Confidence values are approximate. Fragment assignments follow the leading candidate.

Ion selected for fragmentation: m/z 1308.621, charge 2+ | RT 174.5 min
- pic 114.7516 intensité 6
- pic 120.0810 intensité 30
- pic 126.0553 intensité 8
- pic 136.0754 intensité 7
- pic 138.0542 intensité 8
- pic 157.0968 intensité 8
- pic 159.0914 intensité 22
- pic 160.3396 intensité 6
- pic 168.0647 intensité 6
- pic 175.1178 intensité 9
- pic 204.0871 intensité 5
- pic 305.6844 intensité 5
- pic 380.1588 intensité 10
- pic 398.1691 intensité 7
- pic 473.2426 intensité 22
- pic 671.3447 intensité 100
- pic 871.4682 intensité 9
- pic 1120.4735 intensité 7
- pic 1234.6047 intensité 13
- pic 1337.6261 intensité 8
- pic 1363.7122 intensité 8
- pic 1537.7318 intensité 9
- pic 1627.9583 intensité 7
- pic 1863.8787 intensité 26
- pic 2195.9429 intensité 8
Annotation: y1+ = 175.1178, y4+ = 473.2426, y6+ = 671.3447, y8+ = 871.4682, y11+ = 1234.6047, y12+ = 1337.6261, y14+ = 1537.7318, y17+ = 1863.8787, b3+ = 398.1691, b3-H2O+ = 380.1588, imm. F = 120.0810, imm. Y = 136.0754
Shortlist:
1) YSFLQNPQTSLCFSESIPTPSNR 0.90
Modifications: none | Formula: C115H174N30O38S | Matched intensity: 70% | Neutral mass: 2615.227 Da | Order not fixed by the main ion series: Y1-F3, L4-N6, P7-T9, S10-L11, F13-E15, S16-I17, P18-T19, P20-N22

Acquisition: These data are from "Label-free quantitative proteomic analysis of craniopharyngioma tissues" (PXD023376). Species of origin: Homo sapiens. Protease used: trypsin. Spectra were recorded on Q Exactive Plus using HCD fragmentation.